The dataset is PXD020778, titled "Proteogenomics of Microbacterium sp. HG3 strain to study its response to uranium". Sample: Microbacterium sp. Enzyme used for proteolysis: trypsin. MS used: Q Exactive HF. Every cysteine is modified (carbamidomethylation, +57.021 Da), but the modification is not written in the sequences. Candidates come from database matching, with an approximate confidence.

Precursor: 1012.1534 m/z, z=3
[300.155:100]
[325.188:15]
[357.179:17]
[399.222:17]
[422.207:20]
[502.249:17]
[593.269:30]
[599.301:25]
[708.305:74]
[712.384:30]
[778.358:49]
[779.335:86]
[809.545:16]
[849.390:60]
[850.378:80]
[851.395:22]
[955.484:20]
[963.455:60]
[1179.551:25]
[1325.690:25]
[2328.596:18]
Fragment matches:
- 422.207: y4
- 593.269: y6
- 778.358: y8
- 849.390: y9
- 300.155: b3
- 399.222: b4
- 599.301: b6
- 712.384: b7
- 955.484: b9
Suggested sequence: GELVEAIQDLGAAGISCATSELAANGNSGMK
Certainty: strong
Close rivals: none in contention
Mods: only the fixed ones | Formula: C124H208N36O48S2 | Precursor error: +0.0 ppm | Share of listed intensity explained: 44% | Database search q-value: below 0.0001 | Source protein: Phosphoribosylformylglycinamidine synthase subunit PurL (purL, A0AAJ5VBL7) | Residues: 282-312 | Observed mass: 3033.438 Da | Stretches of unproven order: G1-L3, E5-A6, Q8-D9, L10-L22, A24-N25, G26-N27, S28-K31